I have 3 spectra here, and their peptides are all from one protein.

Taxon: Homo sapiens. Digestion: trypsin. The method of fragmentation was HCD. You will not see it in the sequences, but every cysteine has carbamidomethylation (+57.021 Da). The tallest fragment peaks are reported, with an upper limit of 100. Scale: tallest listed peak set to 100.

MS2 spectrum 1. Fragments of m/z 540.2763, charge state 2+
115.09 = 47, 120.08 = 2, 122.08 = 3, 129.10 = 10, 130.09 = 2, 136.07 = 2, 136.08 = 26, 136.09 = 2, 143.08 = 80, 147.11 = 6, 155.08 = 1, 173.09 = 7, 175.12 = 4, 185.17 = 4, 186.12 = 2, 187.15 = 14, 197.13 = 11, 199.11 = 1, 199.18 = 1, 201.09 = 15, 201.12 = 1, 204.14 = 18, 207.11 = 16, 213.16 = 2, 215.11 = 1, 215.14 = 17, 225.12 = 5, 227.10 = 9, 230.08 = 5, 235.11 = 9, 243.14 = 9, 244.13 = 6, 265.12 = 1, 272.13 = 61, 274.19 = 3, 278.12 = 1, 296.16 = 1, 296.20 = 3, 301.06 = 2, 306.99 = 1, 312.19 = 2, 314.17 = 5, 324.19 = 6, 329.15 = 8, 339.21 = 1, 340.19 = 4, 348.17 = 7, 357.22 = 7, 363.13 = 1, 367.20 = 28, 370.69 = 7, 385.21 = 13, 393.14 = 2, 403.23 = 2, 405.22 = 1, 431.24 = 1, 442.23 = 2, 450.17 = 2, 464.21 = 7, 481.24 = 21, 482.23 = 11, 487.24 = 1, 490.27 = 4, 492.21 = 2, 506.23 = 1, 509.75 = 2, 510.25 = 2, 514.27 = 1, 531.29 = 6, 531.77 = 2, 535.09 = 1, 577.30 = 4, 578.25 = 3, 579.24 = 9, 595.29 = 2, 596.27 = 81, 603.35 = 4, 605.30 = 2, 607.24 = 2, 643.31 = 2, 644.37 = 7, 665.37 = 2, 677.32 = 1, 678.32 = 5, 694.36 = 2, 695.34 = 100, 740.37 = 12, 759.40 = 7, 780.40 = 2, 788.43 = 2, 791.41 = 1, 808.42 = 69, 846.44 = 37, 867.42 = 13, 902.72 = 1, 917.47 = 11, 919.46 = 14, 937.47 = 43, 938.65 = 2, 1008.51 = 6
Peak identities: 147.11 y1, 204.14 y2, 367.20 y3, 481.24 y4, 596.27 y5, 695.34 y6, 348.17 y6^2+, 808.42 y7, 937.47 y8, 1008.51 y9, 143.08 b2, 272.13 b3, 385.21 b4, 129.10 y1-H2O, 130.09 y1-NH3, 186.12 y2-H2O, 464.21 y4-NH3, 579.24 y5-NH3, 678.32 y6-NH3, 791.41 y7-NH3, 919.46 y8-H2O, 115.09 a2, 244.13 a3, 357.22 a4, 173.09 internal AE-CO, 185.17 internal LV-CO, 201.09 internal AE, 213.16 internal LV, 215.11 internal VN(deam), 215.14 internal EL-CO, 225.12 internal EL-H2O, 230.08 internal N(deam)N, 243.14 internal EL, 278.12 internal NY, 296.16 internal AEL-H2O, 314.17 internal AEL, 329.15 internal VN(deam)N, 393.14 internal N(deam)NY, 442.23 internal LVN(deam)N, 450.17 internal N(deam)NYG, 492.21 internal VN(deam)NY, 136.08 Y immonium
Best match: AAELVN(deam)NYGK
Confidence in the match: 0.85
Other candidates: AAELVNN(deam)YGK (0.15)
Positional isomers that this scan does not fully resolve.

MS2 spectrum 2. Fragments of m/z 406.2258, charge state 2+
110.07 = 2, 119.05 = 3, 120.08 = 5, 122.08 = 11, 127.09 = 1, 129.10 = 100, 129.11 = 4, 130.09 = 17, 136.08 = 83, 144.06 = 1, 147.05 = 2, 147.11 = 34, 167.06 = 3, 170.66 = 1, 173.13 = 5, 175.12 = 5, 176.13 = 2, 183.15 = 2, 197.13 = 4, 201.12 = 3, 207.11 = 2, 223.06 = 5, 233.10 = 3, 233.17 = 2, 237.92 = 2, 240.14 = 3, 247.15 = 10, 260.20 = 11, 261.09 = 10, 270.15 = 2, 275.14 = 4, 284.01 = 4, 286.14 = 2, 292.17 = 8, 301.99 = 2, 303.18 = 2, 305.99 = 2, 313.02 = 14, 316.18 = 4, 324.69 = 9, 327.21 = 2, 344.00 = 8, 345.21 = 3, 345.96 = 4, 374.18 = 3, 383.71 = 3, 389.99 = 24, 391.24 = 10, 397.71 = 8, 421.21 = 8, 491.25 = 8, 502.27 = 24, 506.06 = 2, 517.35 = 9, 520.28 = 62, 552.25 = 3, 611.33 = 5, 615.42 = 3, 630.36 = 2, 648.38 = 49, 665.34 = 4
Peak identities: 147.11 y1, 260.20 y2, 391.24 y3, 520.28 y4, 648.38 y5, 324.69 y5^2+, 292.17 b2, 421.21 b3, 552.25 b4, 665.34 b5, 129.10 y1-H2O, 130.09 y1-NH3, 502.27 y4-H2O, 316.18 y5-NH3^2+, 275.14 b2-NH3, 397.71 precursor-NH3^2+, 233.10 internal EM-CO, 261.09 internal EM, 374.18 internal EML, 136.08 Y immonium
Best match: YKEMLK
Confidence in the match: 0.98

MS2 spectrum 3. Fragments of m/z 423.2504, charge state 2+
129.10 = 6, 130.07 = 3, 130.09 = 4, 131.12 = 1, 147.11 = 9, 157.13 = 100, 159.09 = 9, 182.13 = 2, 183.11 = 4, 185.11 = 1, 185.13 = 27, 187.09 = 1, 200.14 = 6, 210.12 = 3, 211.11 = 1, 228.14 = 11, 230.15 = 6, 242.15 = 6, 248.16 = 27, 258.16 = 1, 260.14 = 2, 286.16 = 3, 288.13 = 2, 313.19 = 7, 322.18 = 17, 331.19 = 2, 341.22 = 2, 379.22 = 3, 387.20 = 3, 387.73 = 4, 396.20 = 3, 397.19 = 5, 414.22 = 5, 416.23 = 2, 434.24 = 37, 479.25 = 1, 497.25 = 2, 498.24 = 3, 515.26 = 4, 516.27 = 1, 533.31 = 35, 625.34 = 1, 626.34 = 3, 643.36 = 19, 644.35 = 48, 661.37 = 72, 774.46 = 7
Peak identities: 147.11 y1, 248.16 y2, 434.24 y3, 533.31 y4, 661.37 y5, 331.19 y5^2+, 774.46 y6, 387.73 y6^2+, 185.13 b2, 313.19 b3, 129.10 y1-H2O, 130.09 y1-NH3, 230.15 y2-H2O, 416.23 y3-H2O, 643.36 y5-H2O, 644.35 y5-NH3, 322.18 y5-H2O^2+, 379.22 y6-NH3^2+, 157.13 a2, 200.14 internal QV-CO, 228.14 internal QV, 242.15 internal LQ, 258.16 internal VW-CO, 260.14 internal WT-CO, 286.16 internal VW, 288.13 internal WT, 341.22 internal LQV, 387.20 internal VWT, 414.22 internal QVW, 159.09 W immonium
Best match: ALQVWTK
Confidence in the match: 0.99

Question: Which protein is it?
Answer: 43 kDa receptor-associated protein of the synapse (RAPSN, Q13702).

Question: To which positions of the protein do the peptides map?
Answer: ALQVWTK (25-31), YKEMLK (59-64), AAELVNNYGK (189-198).

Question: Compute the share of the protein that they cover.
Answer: They cover 23 of 412 residues (6%).